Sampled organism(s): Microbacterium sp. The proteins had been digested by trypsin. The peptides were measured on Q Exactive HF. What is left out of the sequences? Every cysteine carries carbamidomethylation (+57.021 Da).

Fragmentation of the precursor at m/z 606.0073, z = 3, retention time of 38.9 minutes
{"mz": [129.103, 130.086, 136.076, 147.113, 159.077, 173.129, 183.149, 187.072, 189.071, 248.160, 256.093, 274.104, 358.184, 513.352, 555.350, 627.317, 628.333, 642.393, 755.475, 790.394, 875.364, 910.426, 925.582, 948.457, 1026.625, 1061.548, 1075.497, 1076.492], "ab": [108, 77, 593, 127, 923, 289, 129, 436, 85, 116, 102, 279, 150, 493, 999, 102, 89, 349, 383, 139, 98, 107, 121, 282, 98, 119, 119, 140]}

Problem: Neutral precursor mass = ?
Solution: 1815.000 Da, from (m/z − 1.00728) × 3.

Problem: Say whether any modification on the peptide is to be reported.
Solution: No modification to report.

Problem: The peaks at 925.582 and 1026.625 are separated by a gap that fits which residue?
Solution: The residue mass of threonine (T) is 101.048, which matches the gap of 101.043.

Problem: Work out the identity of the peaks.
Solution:
m/z 147.113: y1 +K
m/z 513.352: y4 +PIR
m/z 642.393: y5 +E
m/z 755.475: y6 +L
m/z 925.582: y8 +GL
m/z 1026.625: y9 +T
m/z 358.184: b3 +RSN
m/z 627.317: b6 +PAT
m/z 790.394: b7 +Y
m/z 948.457: b9 +TG
m/z 1061.548: b10 +L
m/z 129.103: y1-H2O
m/z 130.086: y1-NH3
m/z 159.077: TG internal
m/z 136.076: imm. Y

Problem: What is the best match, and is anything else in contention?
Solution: RSNPATYTGLLEPIRK (almost certain, 99%)

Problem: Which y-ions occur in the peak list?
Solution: y1, y4, y5, y6, y8 and y9.

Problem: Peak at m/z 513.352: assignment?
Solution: The peak at m/z 513.352 is y4: the last 4 residues (PIRK), charge 1+.

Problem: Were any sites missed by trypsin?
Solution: 2 (after R1 and R15).